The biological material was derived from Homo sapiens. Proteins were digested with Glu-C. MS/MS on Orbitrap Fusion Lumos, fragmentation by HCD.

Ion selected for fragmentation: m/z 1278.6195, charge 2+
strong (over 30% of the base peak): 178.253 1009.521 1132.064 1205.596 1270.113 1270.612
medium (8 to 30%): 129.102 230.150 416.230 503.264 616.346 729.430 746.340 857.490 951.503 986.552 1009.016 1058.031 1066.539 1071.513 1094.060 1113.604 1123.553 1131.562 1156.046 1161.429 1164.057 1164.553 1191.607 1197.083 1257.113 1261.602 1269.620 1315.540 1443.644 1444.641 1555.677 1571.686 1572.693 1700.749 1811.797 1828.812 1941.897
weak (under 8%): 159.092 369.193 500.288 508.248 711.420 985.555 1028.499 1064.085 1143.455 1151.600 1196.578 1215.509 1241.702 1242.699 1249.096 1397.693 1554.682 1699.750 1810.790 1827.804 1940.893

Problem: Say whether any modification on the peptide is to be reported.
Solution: No modification to report.

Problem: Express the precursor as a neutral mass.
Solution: The value is 2555.224 Da, the product of (m/z − 1.00728) and 2.

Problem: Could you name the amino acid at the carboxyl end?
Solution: It is glutamate (E).

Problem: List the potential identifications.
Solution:
- TKWSLLQQQKTARSNMDNMFE (prob. 99%)

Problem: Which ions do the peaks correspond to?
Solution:
* 159.092 = immonium W
* 230.150 = b(2)
* 416.230 = b(3)
* 500.288 = int WSLL
* 503.264 = b(4)
* 616.346 = b(5)
* 711.420 = b(6)-H2O
* 729.430 = b(6)
* 857.490 = b(7)
* 951.503 = b(16)++
* 985.555 = b(8)
* 1009.016 = b(17)++
* 1009.521 = b(17)++ iso1
* 1113.604 = b(9)
* 1131.562 = b(19)++
* 1143.455 = y(9)
* 1164.057 = y(19)++
* 1164.553 = y(19)++ iso1
* 1196.578 = b(20)-NH3++
* 1197.083 = b(20)-NH3++ iso1
* 1241.702 = b(10)
* 1242.699 = b(10) iso1
* 1269.620 = precursor-H2O++
* 1270.113 = precursor-NH3++
* 1315.540 = y(11)
* 1443.644 = y(12)
* 1444.641 = y(12) iso1
* 1554.682 = y(13)-NH3
* 1555.677 = y(13)-NH3 iso1
* 1571.686 = y(13)
* 1572.693 = y(13) iso1
* 1699.750 = y(14)
* 1700.749 = y(14) iso1
* 1810.790 = y(15)-NH3
* 1811.797 = y(15)-NH3 iso1
* 1827.804 = y(15)
* 1940.893 = y(16)
* 1941.897 = y(16) iso1